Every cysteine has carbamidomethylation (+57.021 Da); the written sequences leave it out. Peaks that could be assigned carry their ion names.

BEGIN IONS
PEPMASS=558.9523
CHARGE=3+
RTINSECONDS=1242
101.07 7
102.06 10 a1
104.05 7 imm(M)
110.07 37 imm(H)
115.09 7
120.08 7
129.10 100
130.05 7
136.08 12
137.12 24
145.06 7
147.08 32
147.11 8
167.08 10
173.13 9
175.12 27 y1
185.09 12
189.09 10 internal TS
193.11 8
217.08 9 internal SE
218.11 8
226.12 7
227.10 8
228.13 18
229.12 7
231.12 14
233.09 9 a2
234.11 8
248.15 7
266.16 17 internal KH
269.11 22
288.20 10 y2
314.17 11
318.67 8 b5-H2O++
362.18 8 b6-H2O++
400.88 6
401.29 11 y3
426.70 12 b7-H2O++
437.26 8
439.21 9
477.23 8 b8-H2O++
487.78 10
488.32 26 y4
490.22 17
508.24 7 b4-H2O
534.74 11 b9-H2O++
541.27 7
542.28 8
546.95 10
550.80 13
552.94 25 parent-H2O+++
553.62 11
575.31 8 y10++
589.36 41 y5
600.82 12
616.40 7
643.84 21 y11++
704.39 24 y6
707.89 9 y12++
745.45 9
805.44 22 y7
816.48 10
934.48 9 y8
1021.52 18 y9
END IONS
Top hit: EMKHKSETDTSLIR 99%
Modified residues: none
Elemental formula: C69H119N21O25S
Monoisotopic mass: 1673.8407 Da
Protein: T-complex protein 1 subunit zeta (CCT6A, P40227)
Position in protein: 195-208
Measured neutral mass: 1673.835 Da
Residues the ladder does not order: E1-M2

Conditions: The sample derives from Homo sapiens. The study combines limited proteolysis with SILAC to find proteins whose conformation differs between the non-tumorigenic breast epithelial cell line MCF-10A and the breast cancer cell line MCF-7. Lysates from the two labelled cell lines were mixed and digested either with proteinase K then trypsin, or with trypsin alone. MCF-7 versus MCF-7 mixes served as a null control. Conditions of this sample: material: cell lysate; method: SILAC, Q Exactive; silac pair: MCF-10A vs MCF-7. Which fragmentation method? HCD.